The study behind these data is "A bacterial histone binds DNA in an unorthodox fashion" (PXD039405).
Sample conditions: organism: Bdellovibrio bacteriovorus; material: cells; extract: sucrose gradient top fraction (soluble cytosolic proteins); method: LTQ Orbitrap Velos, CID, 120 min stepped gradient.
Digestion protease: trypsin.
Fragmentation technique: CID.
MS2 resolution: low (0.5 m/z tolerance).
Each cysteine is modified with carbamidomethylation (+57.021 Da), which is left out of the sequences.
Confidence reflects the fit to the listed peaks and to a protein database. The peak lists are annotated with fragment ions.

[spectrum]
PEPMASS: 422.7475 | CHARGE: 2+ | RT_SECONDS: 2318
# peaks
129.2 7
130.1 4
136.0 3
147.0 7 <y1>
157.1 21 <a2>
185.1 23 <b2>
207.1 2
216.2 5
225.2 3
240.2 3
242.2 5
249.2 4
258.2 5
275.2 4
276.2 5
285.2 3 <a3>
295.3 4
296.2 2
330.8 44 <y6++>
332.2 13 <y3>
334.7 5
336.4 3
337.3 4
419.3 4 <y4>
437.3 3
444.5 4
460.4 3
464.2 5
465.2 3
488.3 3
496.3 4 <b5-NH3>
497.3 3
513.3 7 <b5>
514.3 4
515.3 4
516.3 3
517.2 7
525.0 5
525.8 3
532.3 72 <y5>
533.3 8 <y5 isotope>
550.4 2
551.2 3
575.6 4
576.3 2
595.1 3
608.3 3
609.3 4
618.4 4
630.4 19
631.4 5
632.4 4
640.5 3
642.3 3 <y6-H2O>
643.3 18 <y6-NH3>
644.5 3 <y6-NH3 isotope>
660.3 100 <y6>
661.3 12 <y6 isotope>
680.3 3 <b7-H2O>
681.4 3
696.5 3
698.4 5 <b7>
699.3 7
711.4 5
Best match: ALQLSGQK
Match probability: 0.99
Mods: none; Elemental formula: C36H65N11O12; Calculated monoisotopic mass: 843.4814 Da; Precursor neutral mass: 843.480 Da